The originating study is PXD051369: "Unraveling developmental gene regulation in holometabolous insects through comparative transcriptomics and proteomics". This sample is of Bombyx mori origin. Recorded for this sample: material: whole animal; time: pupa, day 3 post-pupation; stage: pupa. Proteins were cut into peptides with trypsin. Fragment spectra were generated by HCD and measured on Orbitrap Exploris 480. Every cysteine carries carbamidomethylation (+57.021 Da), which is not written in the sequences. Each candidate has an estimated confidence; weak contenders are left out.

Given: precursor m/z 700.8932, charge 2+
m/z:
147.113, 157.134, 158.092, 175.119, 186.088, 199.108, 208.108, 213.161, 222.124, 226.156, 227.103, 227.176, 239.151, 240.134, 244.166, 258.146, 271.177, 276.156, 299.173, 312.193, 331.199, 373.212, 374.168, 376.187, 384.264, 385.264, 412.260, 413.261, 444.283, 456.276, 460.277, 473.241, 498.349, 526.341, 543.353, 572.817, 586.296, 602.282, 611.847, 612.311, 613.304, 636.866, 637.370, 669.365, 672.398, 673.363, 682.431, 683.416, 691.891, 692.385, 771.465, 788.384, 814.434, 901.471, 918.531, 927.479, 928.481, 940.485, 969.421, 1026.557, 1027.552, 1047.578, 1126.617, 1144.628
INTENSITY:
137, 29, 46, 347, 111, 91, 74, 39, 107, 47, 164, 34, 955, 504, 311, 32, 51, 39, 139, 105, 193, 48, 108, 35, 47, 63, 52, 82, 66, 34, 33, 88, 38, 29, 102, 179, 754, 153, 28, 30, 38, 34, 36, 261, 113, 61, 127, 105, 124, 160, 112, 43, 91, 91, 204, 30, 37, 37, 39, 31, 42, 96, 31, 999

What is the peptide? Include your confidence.
QKPEFVEVISPK
How sure: firm

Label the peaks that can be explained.
y10 (1144.63) | b2-H2O (239.15) | b2-NH3 (240.13) | y2 (244.17) | y8 (918.53) | y3 (331.20) | y10²⁺ (572.82) | int. PE (227.10) | p-NH3²⁺ (692.39) | int. PEFVE (602.28) | y1 (147.11) | p-H2O²⁺ (691.89) | y6 (672.40) | y7 (771.47) | y5 (543.35) | y9 (1047.58) | int. PE-CO (199.11) | int. PEFV (473.24) | y4 (444.28) | y2-H2O (226.16) | int. VI (213.16) | b5-NH3 (613.30) | b8-NH3 (940.49) | y11²⁺+i (637.37) | int. EFV (376.19) | y11²⁺ (636.87) | y10-H2O (1126.62) | b5-H2O (612.31)

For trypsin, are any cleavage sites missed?
The peptide contains none.

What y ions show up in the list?
y1, y2, y3, y4, y5, y6, y7, y8, y9, y10 and y11.

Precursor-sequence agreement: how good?
The error is +0.5 ppm, given a calculated m/z of 700.8928.